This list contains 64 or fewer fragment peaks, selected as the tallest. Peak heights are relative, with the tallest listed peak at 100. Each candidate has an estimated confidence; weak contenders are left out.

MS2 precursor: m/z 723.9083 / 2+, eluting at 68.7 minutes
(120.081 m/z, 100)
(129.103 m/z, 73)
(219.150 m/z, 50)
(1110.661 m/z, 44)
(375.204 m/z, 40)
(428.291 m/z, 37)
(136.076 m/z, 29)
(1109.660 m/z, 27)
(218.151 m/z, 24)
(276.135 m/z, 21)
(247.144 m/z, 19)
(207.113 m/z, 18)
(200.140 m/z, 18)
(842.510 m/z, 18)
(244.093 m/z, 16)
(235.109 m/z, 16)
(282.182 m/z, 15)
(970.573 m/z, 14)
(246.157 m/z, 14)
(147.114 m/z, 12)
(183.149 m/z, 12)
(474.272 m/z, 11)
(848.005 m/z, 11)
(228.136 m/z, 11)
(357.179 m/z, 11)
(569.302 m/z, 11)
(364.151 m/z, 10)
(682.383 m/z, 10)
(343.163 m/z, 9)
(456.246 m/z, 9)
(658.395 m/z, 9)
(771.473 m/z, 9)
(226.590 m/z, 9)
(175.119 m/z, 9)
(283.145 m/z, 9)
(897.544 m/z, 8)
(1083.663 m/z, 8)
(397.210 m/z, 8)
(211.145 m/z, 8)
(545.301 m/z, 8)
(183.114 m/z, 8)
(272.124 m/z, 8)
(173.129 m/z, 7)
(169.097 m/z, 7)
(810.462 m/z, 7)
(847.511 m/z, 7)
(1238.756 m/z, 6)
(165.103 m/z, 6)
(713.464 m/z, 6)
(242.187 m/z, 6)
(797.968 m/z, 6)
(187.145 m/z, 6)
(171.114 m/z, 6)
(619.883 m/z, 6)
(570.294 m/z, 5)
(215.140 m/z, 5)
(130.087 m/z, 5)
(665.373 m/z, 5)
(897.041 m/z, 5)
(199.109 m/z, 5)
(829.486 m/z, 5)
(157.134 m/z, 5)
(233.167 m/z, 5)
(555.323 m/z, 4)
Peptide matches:
1. AYELQALLALDAR, 99%
PTMs: none | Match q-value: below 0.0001
Peak identities: immonium Y (136.076) | y1 (175.119) | a2 (207.113) | b2 (235.109) | y2 (246.157) | b3 (364.151) | y4 (474.272) | y5 (545.301) | y6 (658.395) | y7 (771.473) | y8 (842.510) | y9 (970.573) | y10 (1083.663)

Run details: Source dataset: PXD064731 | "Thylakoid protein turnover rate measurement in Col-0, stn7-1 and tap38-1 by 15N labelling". Sample origin: Arabidopsis thaliana. Sample conditions: strain: Col-0; genotype: wild type; treatment: 15N metabolic labelling. Cleaved with trypsin. Tandem mass spectra were obtained on Orbitrap Exploris 240 by means of HCD fragmentation.